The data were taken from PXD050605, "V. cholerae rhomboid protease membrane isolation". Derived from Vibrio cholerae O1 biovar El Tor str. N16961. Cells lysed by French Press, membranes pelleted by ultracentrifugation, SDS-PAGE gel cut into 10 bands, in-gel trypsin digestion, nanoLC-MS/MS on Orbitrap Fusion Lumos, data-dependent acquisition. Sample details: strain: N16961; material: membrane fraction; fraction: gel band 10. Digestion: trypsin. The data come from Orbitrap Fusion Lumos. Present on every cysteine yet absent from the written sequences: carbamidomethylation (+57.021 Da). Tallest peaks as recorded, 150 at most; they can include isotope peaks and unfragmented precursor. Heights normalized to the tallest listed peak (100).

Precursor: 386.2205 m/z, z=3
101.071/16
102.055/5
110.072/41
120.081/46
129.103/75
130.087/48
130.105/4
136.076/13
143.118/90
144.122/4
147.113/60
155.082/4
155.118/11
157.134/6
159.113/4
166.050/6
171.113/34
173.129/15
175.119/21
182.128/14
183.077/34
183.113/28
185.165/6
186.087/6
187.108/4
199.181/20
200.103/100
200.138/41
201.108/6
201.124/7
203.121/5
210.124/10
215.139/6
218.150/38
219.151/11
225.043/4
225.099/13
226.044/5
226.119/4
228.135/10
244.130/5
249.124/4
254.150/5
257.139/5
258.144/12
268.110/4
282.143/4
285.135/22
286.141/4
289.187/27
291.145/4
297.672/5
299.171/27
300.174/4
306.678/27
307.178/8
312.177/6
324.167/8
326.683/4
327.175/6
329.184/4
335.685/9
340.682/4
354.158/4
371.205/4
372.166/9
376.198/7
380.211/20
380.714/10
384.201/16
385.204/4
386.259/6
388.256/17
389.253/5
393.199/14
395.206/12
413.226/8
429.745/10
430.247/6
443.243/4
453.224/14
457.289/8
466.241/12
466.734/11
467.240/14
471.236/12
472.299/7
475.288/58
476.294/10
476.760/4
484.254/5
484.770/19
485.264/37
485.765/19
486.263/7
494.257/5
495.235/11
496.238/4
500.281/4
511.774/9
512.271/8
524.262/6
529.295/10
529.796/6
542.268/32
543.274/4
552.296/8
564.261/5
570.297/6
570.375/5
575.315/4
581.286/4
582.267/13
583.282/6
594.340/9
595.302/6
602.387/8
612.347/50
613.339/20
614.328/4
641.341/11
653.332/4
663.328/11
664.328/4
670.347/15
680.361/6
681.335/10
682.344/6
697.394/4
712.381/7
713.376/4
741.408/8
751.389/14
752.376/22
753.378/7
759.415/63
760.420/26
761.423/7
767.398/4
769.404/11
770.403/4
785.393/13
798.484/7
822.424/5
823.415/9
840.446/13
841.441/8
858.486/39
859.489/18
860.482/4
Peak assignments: 147.11 = y1, 218.15 = y2, 289.19 = y3, 388.26 = y4, 475.29 = y5, 612.35 = y6, 306.68 = y6++, 759.42 = y7, 380.21 = y7++, 858.49 = y8, 429.75 = y8++, 529.30 = y10++, 171.11 = b2, 299.17 = b3, 769.40 = b7, 129.10 = y1-H2O, 130.09 = y1-NH3, 200.14 = y2-H2O, 201.12 = y2-NH3, 594.34 = y6-H2O, 297.67 = y6-H2O++, 741.41 = y7-H2O, 371.21 = y7-H2O++, 484.77 = y9-H2O++, 485.26 = y9-NH3++, 282.14 = b3-NH3, 751.39 = b7-H2O, 752.38 = b7-NH3, 376.20 = b7-H2O++, 143.12 = a2, 159.11 = internal SV-CO, 187.11 = internal SV, 200.10 = internal AQ, 225.10 = internal HS, 228.14 = internal QV, 257.14 = internal FH-CO, 258.14 = internal SVA, 285.14 = internal FH, 324.17 = internal HSV, 329.18 = internal SVAA, 354.16 = internal FHS-H2O, 372.17 = internal FHS, 384.20 = internal VFH, 395.21 = internal HSVA, 471.24 = internal VFHS, 101.07 = immonium Q, 110.07 = immonium H, 120.08 = immonium F, 130.11 = y1-H2O isotope, 144.12 = a2 isotope, 201.11 = internal AQ isotope, 219.15 = y2 isotope, 286.14 = internal FH isotope, 300.17 = b3 isotope, 307.18 = y6++ isotope, 380.71 = y7++ isotope, 385.20 = internal VFH isotope, 430.25 = y8++ isotope, 476.29 = y5 isotope, 485.77 = y9-NH3++ isotope, 486.26 = y9-NH3++ 2nd isotope, 529.80 = y10++ isotope, 753.38 = b7-NH3 isotope, 760.42 = y7 isotope, 761.42 = y7 2nd isotope, 770.40 = b7 isotope, 859.49 = y8 isotope
Sequence: VAQVFHSVAAK
Est. probability: 0.99
Modifications: none | Calculated monoisotopic mass: 1155.6400 Da | Precursor mass error: -0.3 ppm | Bonds covered: 10 of 10